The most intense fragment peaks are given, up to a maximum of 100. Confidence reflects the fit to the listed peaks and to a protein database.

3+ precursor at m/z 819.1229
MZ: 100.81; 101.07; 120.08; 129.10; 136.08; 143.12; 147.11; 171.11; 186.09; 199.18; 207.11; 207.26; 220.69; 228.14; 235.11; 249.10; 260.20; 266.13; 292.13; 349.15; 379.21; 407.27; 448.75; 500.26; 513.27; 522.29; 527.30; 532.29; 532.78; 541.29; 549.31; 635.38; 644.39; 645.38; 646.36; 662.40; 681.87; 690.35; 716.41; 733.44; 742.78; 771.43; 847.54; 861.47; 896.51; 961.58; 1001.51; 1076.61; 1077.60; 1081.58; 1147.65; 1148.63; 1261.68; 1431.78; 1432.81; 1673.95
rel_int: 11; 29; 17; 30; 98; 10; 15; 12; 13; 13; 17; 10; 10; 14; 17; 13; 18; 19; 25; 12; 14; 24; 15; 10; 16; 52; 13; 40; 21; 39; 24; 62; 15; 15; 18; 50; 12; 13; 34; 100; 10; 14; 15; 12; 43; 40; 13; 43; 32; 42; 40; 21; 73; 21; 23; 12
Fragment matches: 147.11 = y1; 260.20 = y2; 407.27 = y3; 522.29 = y4; 635.38 = y5; 847.54 = y7; 961.58 = y8; 1076.61 = y9; 1147.65 = y10; 1261.68 = y11; 1431.78 = y13; 266.13 = b2; 379.21 = b3; 549.31 = b5; 662.40 = b6; 733.44 = b7; 896.51 = b8; 448.75 = b8 2+; 1081.58 = b10; 541.29 = b10 2+; 129.10 = y1-H2O; 771.43 = y14-H2O 2+; 249.10 = b2-NH3; 532.29 = b5-NH3; 644.39 = b6-H2O; 645.38 = b6-NH3; 716.41 = b7-NH3; 532.78 = b10-NH3 2+; 681.87 = b13-NH3 2+; 101.07 = a1; 143.12 = int. LG-CO; 171.11 = int. LG; 186.09 = int. QG; 207.11 = int. AY-CO; 228.14 = int. LN; 235.11 = int. AY; 292.13 = int. YQ; 349.15 = int. YQG; 120.08 = imm F; 136.08 = imm Y
Top candidate: QHLLGLAYQGLNADNLVIDFIK (0.99)
Elemental formula: C113H179N29O32; Calculated monoisotopic mass: 2454.3271 Da; Precursor mass error: +8.0 ppm; Intensity explained: 84%; Bonds covered: 18 of 21; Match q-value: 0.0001; Organism: Methanococcus maripaludis; Residues whose order the peaks leave open: Q1-H2, L4-G5, L16-V17

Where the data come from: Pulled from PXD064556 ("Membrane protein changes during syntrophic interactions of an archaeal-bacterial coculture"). Organisms in this study: Nitratidesulfovibrio vulgaris str. Hildenborough and Methanococcus maripaludis S2. Recorded for this sample: treatment: monoculture; material: whole cells; medium: CCMA medium, anaerobic, 37 °C; time: stationary phase. Digest: trypsin. Fragmentation by HCD; spectra measured on Orbitrap Exploris 480.